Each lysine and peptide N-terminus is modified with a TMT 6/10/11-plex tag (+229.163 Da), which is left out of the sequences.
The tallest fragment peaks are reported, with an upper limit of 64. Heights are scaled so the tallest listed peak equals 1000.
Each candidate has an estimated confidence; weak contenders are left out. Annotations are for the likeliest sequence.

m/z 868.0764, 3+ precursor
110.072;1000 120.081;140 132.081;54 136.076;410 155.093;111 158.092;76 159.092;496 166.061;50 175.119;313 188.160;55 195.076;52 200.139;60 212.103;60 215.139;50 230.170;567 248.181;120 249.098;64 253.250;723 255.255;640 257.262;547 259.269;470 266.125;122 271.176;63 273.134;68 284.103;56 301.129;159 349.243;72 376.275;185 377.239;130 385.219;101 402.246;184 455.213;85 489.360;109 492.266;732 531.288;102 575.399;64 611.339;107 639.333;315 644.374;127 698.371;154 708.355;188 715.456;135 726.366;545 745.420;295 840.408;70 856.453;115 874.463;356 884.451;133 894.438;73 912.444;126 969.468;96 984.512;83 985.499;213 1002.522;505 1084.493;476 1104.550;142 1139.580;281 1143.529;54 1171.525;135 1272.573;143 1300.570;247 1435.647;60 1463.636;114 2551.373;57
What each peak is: y1+ (175.119), y3+ (402.246), y4+ (531.288), y5+ (644.374), y6+ (745.420), y7+ (874.463), y8+ (1002.522), y9+ (1139.580), b1+ (377.239), b2+ (492.266), b3+ (639.333), b4+ (726.366), b5+ (912.444), b6+ (969.468), b7+ (1084.493), b8+ (1171.525), b9+ (1300.570), b10+ (1463.636), y1-NH3+ (158.092), y2-NH3+ (271.176), y3-NH3+ (385.219), y7-H2O+ (856.453), y8-H2O+ (984.512), y8-NH3+ (985.499), b4-H2O+ (708.355), b5-H2O+ (894.438), a1+ (349.243), a3+ (611.339), a4+ (698.371), a5+ (884.451), a8+ (1143.529), a9+ (1272.573), internal TL (215.139), internal HQ (266.125), internal YH-CO (273.134), internal YH (301.129), imm H (110.072), imm F (120.081), imm Y (136.076), imm W (159.092), tag ion (230.170)
Peptide candidates: {"FDFSWGDSEYHQETLENLR": "almost certain"}
Elemental formula: C114[13C]4H165N28[15N]O38; Monoisotopic mass: 2601.1975 Da; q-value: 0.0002; Protein: Pyruvate kinase (KIW84_064783, A0A9D5A6L6); Species: Pisum sativum; Order not shown by the fragments: N17-L18

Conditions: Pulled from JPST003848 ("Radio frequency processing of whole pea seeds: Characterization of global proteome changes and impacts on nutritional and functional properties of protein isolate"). organism=Lathyrus oleraceus subsp. oleraceus. Digestion protease: trypsin. Instrument: Q Exactive.